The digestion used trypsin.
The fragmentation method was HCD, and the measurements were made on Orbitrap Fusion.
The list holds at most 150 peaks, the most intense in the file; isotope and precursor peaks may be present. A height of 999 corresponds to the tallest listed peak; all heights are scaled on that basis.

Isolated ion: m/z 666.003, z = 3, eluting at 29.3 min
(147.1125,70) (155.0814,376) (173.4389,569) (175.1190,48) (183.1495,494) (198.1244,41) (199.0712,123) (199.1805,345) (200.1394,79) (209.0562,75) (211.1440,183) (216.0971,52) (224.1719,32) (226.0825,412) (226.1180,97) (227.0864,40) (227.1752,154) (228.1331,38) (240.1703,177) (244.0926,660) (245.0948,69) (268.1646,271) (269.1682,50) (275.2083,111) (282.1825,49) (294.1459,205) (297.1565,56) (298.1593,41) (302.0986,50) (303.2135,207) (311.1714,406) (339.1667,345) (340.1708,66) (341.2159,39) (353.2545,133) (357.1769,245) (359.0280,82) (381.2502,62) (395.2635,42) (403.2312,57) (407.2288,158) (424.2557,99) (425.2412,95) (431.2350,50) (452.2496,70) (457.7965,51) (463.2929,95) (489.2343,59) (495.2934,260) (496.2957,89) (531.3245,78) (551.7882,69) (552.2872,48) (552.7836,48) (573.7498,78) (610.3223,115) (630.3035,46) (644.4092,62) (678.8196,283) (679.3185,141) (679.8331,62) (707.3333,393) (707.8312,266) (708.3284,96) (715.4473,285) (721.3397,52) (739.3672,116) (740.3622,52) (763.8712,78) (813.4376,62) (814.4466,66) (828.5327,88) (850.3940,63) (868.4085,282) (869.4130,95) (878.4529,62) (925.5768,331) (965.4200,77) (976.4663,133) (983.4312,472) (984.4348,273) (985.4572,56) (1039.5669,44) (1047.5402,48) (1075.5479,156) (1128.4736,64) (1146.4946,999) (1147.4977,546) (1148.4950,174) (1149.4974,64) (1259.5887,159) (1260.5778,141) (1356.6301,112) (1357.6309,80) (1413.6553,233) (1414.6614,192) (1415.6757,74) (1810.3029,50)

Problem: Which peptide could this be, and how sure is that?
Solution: {"ENIIIGPIYDEEDGYKK": "very high"}

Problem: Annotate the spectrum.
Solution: 147.11: y1+, 155.08: int. GP, 183.15: int. PI-CO, 199.18: int. II-CO, 200.14: int. NI-CO, 211.14: int. PI, 216.10: a2+, 226.08: b2-H2O+, 227.09: b2-H2O+ 13C, 227.18: int. II, 228.13: int. NI, 244.09: b2+, 245.09: b2+ 13C, 268.16: int. IGP, 269.17: int. IGP 13C, 275.21: y2+, 302.10: int. EDG, 339.17: b3-H2O+, 340.17: b3-H2O+ 13C, 341.22: int. NII, 357.18: b3+, 381.25: int. IIGP, 452.25: b4-H2O+, 489.23: int. PIYD, 495.29: y4+, 496.30: y4+ 13C, 573.75: y9++, 610.32: y5+, 678.82: y11++, 679.32: y11++ 13C, 707.33: y12++, 707.83: y12++ 13C, 708.33: y12++ 13C2, 739.37: y6+, 763.87: y13++, 850.39: y7-H2O+, 868.41: y7+, 869.41: y7+ 13C, 965.42: y8-H2O+, 983.43: y8+, 984.43: y8+ 13C, 1128.47: y9-H2O+, 1146.49: y9+, 1147.50: y9+ 13C, 1148.50: y9+ 13C2, 1149.50: y9+ 13C3, 1259.59: y10+, 1356.63: y11+, 1357.63: y11+ 13C, 1413.66: y12+, 1414.66: y12+ 13C, 1415.68: y12+ 13C2